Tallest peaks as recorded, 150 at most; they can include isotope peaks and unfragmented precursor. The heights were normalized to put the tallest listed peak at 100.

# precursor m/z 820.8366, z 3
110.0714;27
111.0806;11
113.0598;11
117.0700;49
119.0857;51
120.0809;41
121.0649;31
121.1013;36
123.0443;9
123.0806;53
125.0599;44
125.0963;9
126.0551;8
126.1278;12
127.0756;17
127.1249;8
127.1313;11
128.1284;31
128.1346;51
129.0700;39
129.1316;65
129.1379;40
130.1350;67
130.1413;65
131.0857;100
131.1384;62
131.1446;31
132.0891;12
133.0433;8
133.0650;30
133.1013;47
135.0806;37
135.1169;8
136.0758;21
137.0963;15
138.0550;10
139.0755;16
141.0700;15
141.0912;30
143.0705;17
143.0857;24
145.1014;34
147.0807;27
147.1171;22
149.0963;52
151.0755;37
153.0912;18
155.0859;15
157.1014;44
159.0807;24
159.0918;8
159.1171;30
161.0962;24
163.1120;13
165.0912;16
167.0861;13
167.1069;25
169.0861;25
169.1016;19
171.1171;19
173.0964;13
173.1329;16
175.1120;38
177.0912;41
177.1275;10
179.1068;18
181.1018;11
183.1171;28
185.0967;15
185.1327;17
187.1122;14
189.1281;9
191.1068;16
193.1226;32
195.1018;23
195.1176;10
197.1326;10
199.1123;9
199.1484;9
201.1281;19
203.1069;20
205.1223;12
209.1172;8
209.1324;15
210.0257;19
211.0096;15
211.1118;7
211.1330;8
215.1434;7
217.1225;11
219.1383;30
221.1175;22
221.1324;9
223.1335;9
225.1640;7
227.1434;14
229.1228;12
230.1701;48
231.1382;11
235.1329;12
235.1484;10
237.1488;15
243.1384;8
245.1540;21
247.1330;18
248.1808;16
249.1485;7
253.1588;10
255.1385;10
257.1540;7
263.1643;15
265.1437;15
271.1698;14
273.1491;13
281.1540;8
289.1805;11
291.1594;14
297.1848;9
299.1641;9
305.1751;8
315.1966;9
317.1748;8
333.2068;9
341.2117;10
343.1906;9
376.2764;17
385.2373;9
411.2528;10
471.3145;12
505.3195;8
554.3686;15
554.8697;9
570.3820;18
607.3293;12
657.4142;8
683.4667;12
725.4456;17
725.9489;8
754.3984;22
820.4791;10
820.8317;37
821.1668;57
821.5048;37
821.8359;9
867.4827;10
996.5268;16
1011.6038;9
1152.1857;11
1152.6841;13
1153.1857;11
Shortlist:
  (tmt)-GALVIVNDLGGDFK(tmt)GIGK(tmt) (probable)
Modified residues: a TMT 6/10/11-plex tag on the N-terminus, a TMT 6/10/11-plex tag on K14 and a TMT 6/10/11-plex tag on K18
Error: +6.5 ppm
Explained intensity: 26%
Bonds covered: 6 of 17
From protein: Peroxisomal multifunctional enzyme type 2 (Hsd17b4, P51660)
Position in protein: 33-50
Observed mass: 2459.488 Da
Ion assignments:
| m/z | ion |
|---|---|
| 120.0809 | imm F |
| 126.1278 | reporter |
| 127.1249 | reporter |
| 127.1313 | reporter |
| 128.1284 | reporter |
| 128.1346 | reporter |
| 129.1316 | reporter |
| 129.1379 | reporter |
| 130.1350 | reporter |
| 130.1413 | reporter |
| 131.1384 | reporter |
| 131.1446 | reporter |
| 230.1701 | cleaved tag |
| 376.2764 | y1 |
| 471.3145 | b3 |
| 554.3686 | y6(2+) |
| 554.8697 | y6(2+) isotope |
| 570.3820 | b4 |
| 683.4667 | b5 |
| 725.4456 | y10(2+) |
| 725.9489 | y10(2+) isotope |
| 820.8317 | precursor(3+) |
| 821.1668 | precursor(3+) isotope |
| 821.5048 | precursor(3+) 2nd isotope |
| 821.8359 | precursor(3+) 3rd isotope |
| 1011.6038 | b8 |

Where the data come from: The sample is from Mus musculus. The sample: strain: C57BL/6N; material: small intestine; extract: glycopeptide enriched (ZIC-HILIC); sex: 5 male and 5 female mice plus pooled reference in one TMT set. Digestion: trypsin. Which instrument and fragmentation? Orbitrap Exploris 240 and HCD.